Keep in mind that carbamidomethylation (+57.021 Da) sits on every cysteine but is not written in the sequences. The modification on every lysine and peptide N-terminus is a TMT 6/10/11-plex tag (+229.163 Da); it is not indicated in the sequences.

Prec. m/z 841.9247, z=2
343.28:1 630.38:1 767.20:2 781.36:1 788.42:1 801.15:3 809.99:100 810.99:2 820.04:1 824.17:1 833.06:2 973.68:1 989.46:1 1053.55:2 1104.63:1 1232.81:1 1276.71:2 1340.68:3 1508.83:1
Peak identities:
1340.68  y12
973.68  b8
1104.63  b9
1232.81  b10
1508.83  b12
833.06  precursor-H2O^2+
Hits:
  ISSLGSQAMQM(+15.99)ER (90%)
Theoretical neutral mass: 1681.8330 Da | Cleavages seen: 5 of 12 | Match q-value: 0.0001 | Protein: Breakpoint cluster region protein (BCR, P11274) | Order not shown by the fragments: S2-A8, M11-E12

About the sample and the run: The sample was taken from Homo sapiens. Sample conditions: run type: fraction series; strain: Jurkat; material: cells; health: T-cell acute lymphoblastic leukemia cell line; time: 4 hours; tmt channels: vehicle (DMSO) x3, ALV1 1 µM, ALV2 1 µM; fraction: 19. Digest: trypsin. Acquisition: CID on Orbitrap Fusion Lumos. Expect fragment mass errors of up to 0.5 m/z.